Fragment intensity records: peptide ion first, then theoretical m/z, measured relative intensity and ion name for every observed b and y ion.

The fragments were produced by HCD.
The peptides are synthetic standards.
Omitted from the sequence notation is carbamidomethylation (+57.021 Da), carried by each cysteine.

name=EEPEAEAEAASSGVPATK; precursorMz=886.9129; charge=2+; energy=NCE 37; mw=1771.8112
1288.64 | 30 y(14)
1217.60 | 30 y(13)
1088.56 | 60 y(12)
1017.52 | 50 y(11)
888.48 | 70 y(10)
885.35 | 10 b(8)
817.44 | 80 y(9)
756.30 | 20 b(7)
746.40 | 80 y(8)
685.27 | 20 b(6)
659.37 | 50 y(7)
572.34 | 40 y(6)
556.22 | 40 b(5)
515.32 | 20 y(5)
485.19 | 20 b(4)
416.25 | 999 y(4)
356.15 | 30 b(3)
319.20 | 60 y(3)
259.09 | 70 b(2)
248.16 | 220 y(2)
147.11 | 40 y(1)
$$$$

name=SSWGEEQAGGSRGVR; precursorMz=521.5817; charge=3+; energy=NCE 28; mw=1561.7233
738.35 | 30 y(14)(2+)
694.84 | 400 y(13)(2+)
601.80 | 999 y(12)(2+)
573.29 | 150 y(11)(2+)
508.77 | 150 y(10)(2+)
444.24 | 90 y(9)(2+)
380.21 | 40 y(8)(2+)
344.70 | 30 y(7)(2+)
175.12 | 10 y(1)
175.07 | 50 b(2)
$$$$

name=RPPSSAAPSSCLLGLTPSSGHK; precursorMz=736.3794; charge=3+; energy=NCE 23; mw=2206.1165
1381.69 | 40 b(14)
1324.67 | 80 b(13)
1269.66 | 20 y(12)
1211.58 | 210 b(12)
1109.63 | 60 y(11)
1098.50 | 180 b(11)
1031.01 | 70 b(21)(2+)
1026.01 | 20 y(21)(2+)
996.55 | 390 y(10)
938.47 | 40 b(10)
883.46 | 999 y(9)
851.44 | 40 b(9)
826.44 | 240 y(8)
798.41 | 330 b(16)(2+)
770.89 | 80 y(15)(2+)
747.89 | 410 b(15)(2+)
713.36 | 460 y(7)
691.35 | 629 b(14)(2+)
667.35 | 220 b(7)
662.84 | 689 b(13)(2+)
635.33 | 40 y(12)(2+)
612.31 | 559 y(6)
606.30 | 639 b(12)(2+)
596.32 | 20 b(6)
555.32 | 60 y(11)(2+)
549.75 | 250 b(11)(2+)
515.26 | 20 y(5)
498.78 | 150 y(10)(2+)
469.74 | 30 b(10)(2+)
442.24 | 130 y(9)(2+)
426.22 | 20 b(9)(2+)
382.71 | 20 b(8)(2+)
334.18 | 20 b(7)(2+)
147.11 | 40 y(1)
$$$$

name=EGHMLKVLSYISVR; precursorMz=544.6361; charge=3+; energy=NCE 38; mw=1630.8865
1064.65 | 30 y(9)
936.55 | 110 y(8)
837.48 | 390 y(7)
795.42 | 50 b(7)
724.40 | 999 y(6)
696.35 | 60 b(6)
637.37 | 430 y(5)
568.25 | 240 b(5)
532.83 | 20 y(9)(2+)
474.30 | 490 y(4)
455.17 | 240 b(4)
398.21 | 30 b(7)(2+)
361.22 | 450 y(3)
348.68 | 20 b(6)(2+)
324.13 | 360 b(3)
274.19 | 50 y(2)
175.12 | 260 y(1)
$$$$

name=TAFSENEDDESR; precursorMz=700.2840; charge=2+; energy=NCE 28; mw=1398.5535
1298.51 | 10 y(11)
1227.48 | 480 y(10)
1080.41 | 999 y(9)
993.38 | 410 y(8)
864.33 | 539 y(7)
779.32 | 20 b(7)
750.29 | 190 y(6)
649.76 | 30 y(11)(2+)
621.25 | 250 y(5)
614.24 | 500 y(10)(2+)
540.71 | 50 y(9)(2+)
536.24 | 30 b(5)
506.22 | 100 y(4)
497.19 | 30 y(8)(2+)
432.67 | 10 y(7)(2+)
407.19 | 60 b(4)
391.19 | 90 y(3)
320.16 | 200 b(3)
262.15 | 130 y(2)
175.12 | 50 y(1)
173.09 | 460 b(2)
$$$$

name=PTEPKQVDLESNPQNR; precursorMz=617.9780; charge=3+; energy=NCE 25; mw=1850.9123
1338.65 | 61 b(12)
1224.61 | 30 b(11)
1137.58 | 61 b(10)
1072.50 | 91 y(9)
1008.54 | 91 b(9)
957.47 | 121 y(8)
895.45 | 121 b(8)
877.94 | 182 y(15)(2+)
844.39 | 272 y(7)
827.41 | 151 y(14)(2+)
780.43 | 30 b(7)
762.89 | 303 y(13)(2+)
715.35 | 666 y(6)
669.83 | 303 b(12)(2+)
628.32 | 272 y(5)
612.81 | 212 b(11)(2+)
569.29 | 515 b(10)(2+)
514.27 | 999 y(4)
504.77 | 212 b(9)(2+)
479.24 | 61 y(8)(2+)
448.23 | 212 b(8)(2+)
417.22 | 30 y(3)
390.72 | 61 b(7)(2+)
358.18 | 61 y(6)(2+)
328.15 | 121 b(3)
314.66 | 61 y(5)(2+)
289.16 | 61 y(2)
257.64 | 242 y(4)(2+)
199.11 | 121 b(2)
$$$$

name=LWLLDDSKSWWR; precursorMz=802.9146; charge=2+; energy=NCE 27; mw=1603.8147
1305.66 | 555 y(10)
1192.57 | 611 y(9)
1079.49 | 611 y(8)
964.46 | 222 y(7)
849.44 | 222 y(6)
762.40 | 55 y(5)
756.39 | 55 b(6)
746.37 | 444 y(11)(2+)
653.33 | 833 y(10)(2+)
634.31 | 222 y(4)
596.79 | 222 y(9)(2+)
413.25 | 500 b(3)
361.20 | 111 y(2)
300.17 | 999 b(2)
175.12 | 111 y(1)
$$$$

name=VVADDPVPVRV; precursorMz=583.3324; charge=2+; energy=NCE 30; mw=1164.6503
1066.59 | 60 y(10)
967.52 | 809 y(9)
896.48 | 210 y(8)
781.46 | 220 y(7)
696.36 | 40 b(7)
666.43 | 999 y(6)
597.29 | 30 b(6)
569.38 | 20 y(5)
533.80 | 20 y(10)(2+)
500.24 | 90 b(5)
484.26 | 30 y(9)(2+)
470.31 | 440 y(4)
385.21 | 70 b(4)
333.72 | 60 y(6)(2+)
274.19 | 40 y(2)
270.18 | 120 b(3)
199.14 | 569 b(2)
118.09 | 30 y(1)
$$$$

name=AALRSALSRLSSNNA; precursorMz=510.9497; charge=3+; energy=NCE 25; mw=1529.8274
730.40 | 10 y(14)(2+)
721.40 | 450 b(14)(2+)
694.88 | 10 y(13)(2+)
683.42 | 30 b(7)
664.38 | 999 b(13)(2+)
607.35 | 300 b(12)(2+)
570.34 | 140 b(6)
563.84 | 280 b(11)(2+)
520.32 | 90 b(10)(2+)
463.78 | 90 b(9)(2+)
412.27 | 10 b(4)
342.21 | 30 b(7)(2+)
285.67 | 60 b(6)(2+)
204.10 | 50 y(2)
143.08 | 60 b(2)
$$$$

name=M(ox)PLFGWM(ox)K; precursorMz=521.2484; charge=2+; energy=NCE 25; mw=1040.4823
894.45 | 379 y(7)
797.40 | 448 y(6)
748.35 | 103 b(6)
684.32 | 999 y(5)
537.25 | 551 y(4)
505.25 | 172 b(4)
447.73 | 276 y(7)(2+)
399.20 | 69 y(6)(2+)
358.18 | 448 b(3)
294.15 | 138 y(2)
245.10 | 379 b(2)
147.11 | 138 y(1)
$$$$

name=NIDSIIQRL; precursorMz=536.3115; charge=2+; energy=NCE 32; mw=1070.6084
957.57 | 10 y(8)
844.49 | 999 y(7)
729.46 | 330 y(6)
642.43 | 100 y(5)
529.35 | 270 y(4)
430.19 | 30 b(4)
416.26 | 110 y(3)
343.16 | 50 b(3)
288.20 | 40 y(2)
228.13 | 160 b(2)
132.10 | 10 y(1)
$$$$

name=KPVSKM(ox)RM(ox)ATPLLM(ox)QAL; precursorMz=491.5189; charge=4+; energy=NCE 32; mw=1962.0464
880.96 | 20 b(15)(2+)
816.94 | 170 b(14)(2+)
743.42 | 769 b(13)(2+)
687.39 | 679 b(6)
686.88 | 999 b(12)(2+)
638.84 | 30 y(11)(2+)
630.33 | 30 b(11)(2+)
612.32 | 10 y(16)(3+)
581.81 | 110 b(10)(2+)
544.96 | 140 b(14)(3+)
495.95 | 220 b(13)(3+)
458.25 | 300 b(12)(3+)
420.56 | 130 b(11)(3+)
388.21 | 20 b(10)(3+)
331.20 | 20 y(3)
325.22 | 30 b(3)
226.15 | 20 b(2)
203.14 | 150 y(2)
132.10 | 260 y(1)
$$$$

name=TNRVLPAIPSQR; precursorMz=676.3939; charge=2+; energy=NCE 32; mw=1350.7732
1177.67 | 160 b(11)
1049.61 | 80 b(10)
980.59 | 440 y(9)
881.52 | 360 y(8)
865.53 | 769 b(8)
768.44 | 999 y(7)
752.44 | 200 b(7)
671.38 | 60 y(6)
625.87 | 70 y(11)(2+)
600.35 | 60 y(5)
584.35 | 200 b(5)
568.85 | 130 y(10)(2+)
487.26 | 310 y(4)
372.20 | 330 b(3)
303.18 | 30 y(2)
216.10 | 100 b(2)
175.12 | 529 y(1)
$$$$

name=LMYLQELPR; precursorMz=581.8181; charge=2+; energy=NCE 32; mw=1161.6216
1049.54 | 150 y(8)
918.50 | 999 y(7)
755.44 | 500 y(6)
642.36 | 669 y(5)
525.28 | 30 y(8)(2+)
521.28 | 10 b(4)
514.30 | 250 y(4)
459.76 | 20 y(7)(2+)
408.20 | 180 b(3)
385.26 | 140 y(3)
378.22 | 20 y(6)(2+)
321.68 | 30 y(5)(2+)
272.17 | 200 y(2)
245.13 | 420 b(2)
175.12 | 120 y(1)
$$$$